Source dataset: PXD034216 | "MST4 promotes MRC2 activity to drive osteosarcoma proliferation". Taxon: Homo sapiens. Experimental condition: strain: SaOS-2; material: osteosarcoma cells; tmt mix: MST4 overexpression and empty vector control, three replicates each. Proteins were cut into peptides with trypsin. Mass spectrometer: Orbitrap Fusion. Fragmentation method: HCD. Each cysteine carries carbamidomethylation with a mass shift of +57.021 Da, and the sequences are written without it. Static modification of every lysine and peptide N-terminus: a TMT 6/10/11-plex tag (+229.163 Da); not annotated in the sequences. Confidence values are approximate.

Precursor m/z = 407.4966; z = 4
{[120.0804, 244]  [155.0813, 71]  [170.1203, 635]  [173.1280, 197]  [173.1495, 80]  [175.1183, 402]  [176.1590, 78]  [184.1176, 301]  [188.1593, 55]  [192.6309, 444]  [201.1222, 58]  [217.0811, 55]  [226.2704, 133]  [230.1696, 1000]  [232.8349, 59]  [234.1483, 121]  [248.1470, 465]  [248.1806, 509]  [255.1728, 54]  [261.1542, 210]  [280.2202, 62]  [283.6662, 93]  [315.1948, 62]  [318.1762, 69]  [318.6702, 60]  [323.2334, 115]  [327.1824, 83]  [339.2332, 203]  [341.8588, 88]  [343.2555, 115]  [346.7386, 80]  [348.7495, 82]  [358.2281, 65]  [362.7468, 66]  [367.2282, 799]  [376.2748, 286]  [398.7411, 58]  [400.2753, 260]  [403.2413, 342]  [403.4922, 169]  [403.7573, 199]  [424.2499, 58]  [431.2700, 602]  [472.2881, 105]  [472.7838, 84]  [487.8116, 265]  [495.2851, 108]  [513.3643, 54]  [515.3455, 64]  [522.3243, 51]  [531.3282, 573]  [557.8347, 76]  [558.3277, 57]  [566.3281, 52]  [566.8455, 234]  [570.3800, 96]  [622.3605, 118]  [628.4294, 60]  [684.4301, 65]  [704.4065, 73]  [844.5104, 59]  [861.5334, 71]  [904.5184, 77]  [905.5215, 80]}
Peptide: HQASISELKR
Probability: 99%
Other contenders: none
Modified residues: only the fixed ones
Chemical formula: C65[13C]8H125N19[15N]2O20
Theoretical neutral mass: 1625.9619 Da
Matched intensity: 58%
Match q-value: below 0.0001
From protein: Band 4.1-like protein 2 (EPB41L2, O43491)
Position in protein: 644-653
Protein's organism: Homo sapiens
Fragment matches:
175.1183,y_1
323.2334,y_3++
861.5334,y_5
431.2700,y_5++
487.8116,y_6++
531.3282,y_7++
566.8455,y_8++
367.2282,b_1
184.1176,b_1++
495.2851,b_2
248.1470,b_2++
566.3281,b_3
283.6662,b_3++
327.1824,b_4++
515.3455,y_2-NH3
628.4294,y_3-NH3
844.5104,y_5-NH3
522.3243,y_7-H2O++
558.3277,y_8-NH3++
622.3605,y_9-NH3++
318.1762,b_4-H2O++
318.6702,b_4-NH3++
339.2332,a_1
403.2413,precursor-NH3++++
173.1280,internal-SI-CO
201.1222,internal-SI
217.0811,internal-SE
230.1696,intact tag
403.4922,precursor-NH3++++ isotope